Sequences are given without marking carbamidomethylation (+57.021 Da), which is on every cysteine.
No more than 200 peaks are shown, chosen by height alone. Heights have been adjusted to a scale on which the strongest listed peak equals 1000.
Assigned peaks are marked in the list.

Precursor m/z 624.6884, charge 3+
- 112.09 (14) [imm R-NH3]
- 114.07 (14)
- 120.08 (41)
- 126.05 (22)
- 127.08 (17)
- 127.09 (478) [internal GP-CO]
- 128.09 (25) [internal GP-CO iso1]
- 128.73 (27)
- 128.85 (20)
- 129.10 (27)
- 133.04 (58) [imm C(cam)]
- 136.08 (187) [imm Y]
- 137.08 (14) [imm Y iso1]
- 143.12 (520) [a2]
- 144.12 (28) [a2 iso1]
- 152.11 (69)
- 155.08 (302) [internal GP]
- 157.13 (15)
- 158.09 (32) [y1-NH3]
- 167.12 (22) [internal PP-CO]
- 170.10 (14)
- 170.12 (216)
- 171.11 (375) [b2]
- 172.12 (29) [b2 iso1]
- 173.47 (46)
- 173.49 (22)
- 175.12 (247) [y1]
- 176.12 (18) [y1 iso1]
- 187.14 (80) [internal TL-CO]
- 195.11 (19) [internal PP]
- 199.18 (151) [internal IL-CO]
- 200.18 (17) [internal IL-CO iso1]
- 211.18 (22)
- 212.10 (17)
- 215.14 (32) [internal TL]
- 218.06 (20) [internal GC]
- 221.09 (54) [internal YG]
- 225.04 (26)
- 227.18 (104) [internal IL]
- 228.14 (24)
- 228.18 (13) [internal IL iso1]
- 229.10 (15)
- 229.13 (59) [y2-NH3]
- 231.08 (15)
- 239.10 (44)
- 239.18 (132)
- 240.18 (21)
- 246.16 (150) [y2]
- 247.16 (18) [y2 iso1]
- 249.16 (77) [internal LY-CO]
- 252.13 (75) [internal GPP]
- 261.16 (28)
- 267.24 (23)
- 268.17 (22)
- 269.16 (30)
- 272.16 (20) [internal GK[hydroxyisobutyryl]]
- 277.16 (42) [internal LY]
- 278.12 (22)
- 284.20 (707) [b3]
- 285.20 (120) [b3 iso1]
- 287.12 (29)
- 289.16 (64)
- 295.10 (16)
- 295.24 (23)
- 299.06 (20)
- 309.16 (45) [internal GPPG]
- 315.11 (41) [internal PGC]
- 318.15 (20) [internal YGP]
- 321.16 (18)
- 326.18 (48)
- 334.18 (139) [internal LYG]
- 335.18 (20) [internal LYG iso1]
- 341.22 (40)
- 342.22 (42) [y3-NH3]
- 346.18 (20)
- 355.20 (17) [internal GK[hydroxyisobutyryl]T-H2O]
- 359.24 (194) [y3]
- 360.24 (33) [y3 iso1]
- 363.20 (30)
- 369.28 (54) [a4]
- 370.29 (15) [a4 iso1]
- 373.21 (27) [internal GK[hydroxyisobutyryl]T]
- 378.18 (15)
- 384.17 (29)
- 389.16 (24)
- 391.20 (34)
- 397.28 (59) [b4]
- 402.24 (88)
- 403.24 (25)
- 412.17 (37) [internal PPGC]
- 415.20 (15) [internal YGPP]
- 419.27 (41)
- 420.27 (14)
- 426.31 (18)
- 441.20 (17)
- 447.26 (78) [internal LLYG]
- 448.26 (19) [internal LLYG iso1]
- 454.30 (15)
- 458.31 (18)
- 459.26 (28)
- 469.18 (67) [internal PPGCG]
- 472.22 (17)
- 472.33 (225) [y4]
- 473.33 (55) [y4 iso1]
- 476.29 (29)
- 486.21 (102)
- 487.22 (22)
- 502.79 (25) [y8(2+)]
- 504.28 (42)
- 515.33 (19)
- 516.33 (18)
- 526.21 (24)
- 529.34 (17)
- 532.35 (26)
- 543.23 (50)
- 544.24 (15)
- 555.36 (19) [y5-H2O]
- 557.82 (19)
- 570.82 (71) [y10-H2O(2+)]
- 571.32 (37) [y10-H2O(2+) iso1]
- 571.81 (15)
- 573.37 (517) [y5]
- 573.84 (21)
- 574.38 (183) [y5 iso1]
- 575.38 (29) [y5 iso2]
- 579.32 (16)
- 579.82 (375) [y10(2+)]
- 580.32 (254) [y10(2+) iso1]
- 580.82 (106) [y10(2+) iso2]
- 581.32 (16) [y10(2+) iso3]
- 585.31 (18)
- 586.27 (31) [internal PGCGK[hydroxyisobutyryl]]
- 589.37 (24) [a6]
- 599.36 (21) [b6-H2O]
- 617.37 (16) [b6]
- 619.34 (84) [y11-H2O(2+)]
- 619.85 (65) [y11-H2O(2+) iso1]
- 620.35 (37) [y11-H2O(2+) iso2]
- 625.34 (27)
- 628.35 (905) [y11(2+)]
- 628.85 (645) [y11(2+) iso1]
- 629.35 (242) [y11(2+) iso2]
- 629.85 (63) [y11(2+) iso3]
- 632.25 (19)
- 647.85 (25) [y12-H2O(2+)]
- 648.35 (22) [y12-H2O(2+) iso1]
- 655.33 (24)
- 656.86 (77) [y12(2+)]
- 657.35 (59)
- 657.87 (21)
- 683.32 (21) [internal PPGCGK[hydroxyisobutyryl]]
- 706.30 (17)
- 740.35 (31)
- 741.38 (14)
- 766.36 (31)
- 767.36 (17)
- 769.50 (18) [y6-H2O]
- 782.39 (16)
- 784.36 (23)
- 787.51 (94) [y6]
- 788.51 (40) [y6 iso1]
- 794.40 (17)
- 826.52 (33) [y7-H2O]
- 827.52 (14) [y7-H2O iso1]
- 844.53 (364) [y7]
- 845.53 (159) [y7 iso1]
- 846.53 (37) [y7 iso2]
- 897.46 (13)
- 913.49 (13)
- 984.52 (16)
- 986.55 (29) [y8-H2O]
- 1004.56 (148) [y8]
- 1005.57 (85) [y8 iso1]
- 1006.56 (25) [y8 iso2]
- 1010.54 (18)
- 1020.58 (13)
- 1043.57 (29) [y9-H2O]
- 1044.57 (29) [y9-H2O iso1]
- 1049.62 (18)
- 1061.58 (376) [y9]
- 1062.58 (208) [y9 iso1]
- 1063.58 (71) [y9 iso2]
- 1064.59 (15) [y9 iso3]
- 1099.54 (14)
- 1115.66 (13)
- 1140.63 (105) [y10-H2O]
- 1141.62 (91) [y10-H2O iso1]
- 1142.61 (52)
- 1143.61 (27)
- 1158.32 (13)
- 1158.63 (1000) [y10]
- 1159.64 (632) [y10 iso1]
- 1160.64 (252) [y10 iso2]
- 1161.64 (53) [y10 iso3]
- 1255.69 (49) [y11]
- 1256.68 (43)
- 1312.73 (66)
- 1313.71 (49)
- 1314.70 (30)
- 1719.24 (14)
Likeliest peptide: GILLYGPPGCGK[hydroxyisobutyryl]TLLAR, probable
Calculated mass: 1871.0339 Da; Explained intensity: 82%; Bond coverage: 15 of 16; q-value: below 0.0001; Neutral mass: 1871.043 Da

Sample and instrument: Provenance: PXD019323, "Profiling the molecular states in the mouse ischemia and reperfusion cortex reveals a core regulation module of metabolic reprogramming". The sample was prepared from Mus musculus. Proteins were digested with trypsin. The fragmentation method was HCD, and the measurements were made on Q Exactive Plus.